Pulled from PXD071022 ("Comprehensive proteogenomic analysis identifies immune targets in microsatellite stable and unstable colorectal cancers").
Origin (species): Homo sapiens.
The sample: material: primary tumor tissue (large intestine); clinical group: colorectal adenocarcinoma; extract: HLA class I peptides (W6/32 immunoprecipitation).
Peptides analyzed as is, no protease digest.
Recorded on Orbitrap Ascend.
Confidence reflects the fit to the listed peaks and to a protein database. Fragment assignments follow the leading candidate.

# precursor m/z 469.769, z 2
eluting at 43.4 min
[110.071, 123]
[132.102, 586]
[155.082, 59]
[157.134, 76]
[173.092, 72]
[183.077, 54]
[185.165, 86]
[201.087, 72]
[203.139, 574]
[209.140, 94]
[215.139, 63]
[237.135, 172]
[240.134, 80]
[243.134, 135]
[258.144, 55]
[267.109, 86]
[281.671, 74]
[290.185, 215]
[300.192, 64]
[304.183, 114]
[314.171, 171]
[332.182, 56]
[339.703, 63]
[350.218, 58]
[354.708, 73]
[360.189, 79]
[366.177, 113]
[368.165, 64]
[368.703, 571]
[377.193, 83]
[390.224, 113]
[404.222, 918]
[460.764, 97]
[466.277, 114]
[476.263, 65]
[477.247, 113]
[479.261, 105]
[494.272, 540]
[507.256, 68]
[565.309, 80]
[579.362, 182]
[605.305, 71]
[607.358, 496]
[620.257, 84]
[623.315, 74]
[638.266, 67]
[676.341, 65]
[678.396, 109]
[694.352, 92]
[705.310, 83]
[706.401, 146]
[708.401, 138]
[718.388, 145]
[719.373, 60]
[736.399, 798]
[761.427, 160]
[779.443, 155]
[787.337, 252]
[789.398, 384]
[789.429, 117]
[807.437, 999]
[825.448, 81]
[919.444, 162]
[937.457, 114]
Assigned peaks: [(110.071, "imm(H)"), (132.102, "y1"), (173.092, "internal EA-CO"), (183.077, "internal EA-H2O"), (201.087, "internal EA"), (203.139, "y2"), (209.140, "internal HV-CO"), (215.139, "internal IE-CO"), (237.135, "internal HV"), (240.134, "b2-H2O"), (243.134, "internal IE"), (258.144, "b2"), (267.109, "internal EH"), (304.183, "b5++"), (314.171, "y3-H2O"), (332.182, "y3"), (350.218, "internal HVI"), (360.189, "b6-NH3++"), (366.177, "internal EHV"), (368.703, "b6++"), (377.193, "b3-H2O"), (404.222, "b7++"), (460.764, "precursor-H2O++"), (466.277, "a4"), (476.263, "b4-H2O"), (477.247, "b4-NH3"), (479.261, "internal EHVI"), (494.272, "b4"), (579.362, "a5"), (607.358, "b5"), (708.401, "a6"), (718.388, "b6-H2O"), (719.373, "b6-NH3"), (736.399, "b6"), (779.443, "a7"), (789.429, "b7-H2O"), (807.437, "b7")]
Top candidate: KEHVIEAL, probability 99%
PTMs: none; Elemental formula: C42H71N11O13; Share of listed intensity explained: 74%; From protein: Large ribosomal subunit protein uL16 (RPL10, P27635); Protein's organism: Homo sapiens